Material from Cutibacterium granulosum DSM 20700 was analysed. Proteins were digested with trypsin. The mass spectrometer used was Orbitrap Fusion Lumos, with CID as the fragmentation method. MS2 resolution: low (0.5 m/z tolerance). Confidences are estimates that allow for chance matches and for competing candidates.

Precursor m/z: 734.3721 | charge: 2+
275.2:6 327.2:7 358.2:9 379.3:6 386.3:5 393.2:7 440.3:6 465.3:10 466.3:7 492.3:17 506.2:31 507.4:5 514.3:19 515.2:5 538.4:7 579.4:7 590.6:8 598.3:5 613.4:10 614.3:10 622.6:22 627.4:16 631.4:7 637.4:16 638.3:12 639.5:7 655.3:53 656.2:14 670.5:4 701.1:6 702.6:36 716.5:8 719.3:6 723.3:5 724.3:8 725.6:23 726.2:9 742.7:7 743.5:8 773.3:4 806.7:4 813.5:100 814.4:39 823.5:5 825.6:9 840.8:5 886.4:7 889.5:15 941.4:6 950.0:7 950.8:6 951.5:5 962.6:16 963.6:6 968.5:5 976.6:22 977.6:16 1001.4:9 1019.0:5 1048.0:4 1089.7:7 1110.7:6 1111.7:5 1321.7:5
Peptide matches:
1. NTYIYPPLPSM[Oxidation]R, fairly high
Formula: C67H102N16O19S
Calculated mass: 1466.7228 Da
Error: +4.7 ppm
Organism: Cutibacterium granulosum
Measured neutral mass: 1466.730 Da
Order taken from the database: N1-Y3, P7-L8, P9-R12
Peak labels: {"y7": 813.5, "b5": 655.3, "y7+i": 814.4, "y4": 506.2, "p-18(2+)": 725.6, "y8": 976.6, "b4": 492.3, "b5-18": 637.4, "y8+i": 977.6, "b8": 962.6, "a5": 627.4, "b5+i": 656.2, "y6": 716.5, "y9": 1089.7, "b3": 379.3, "b8+i": 963.6, "y4+i": 507.4}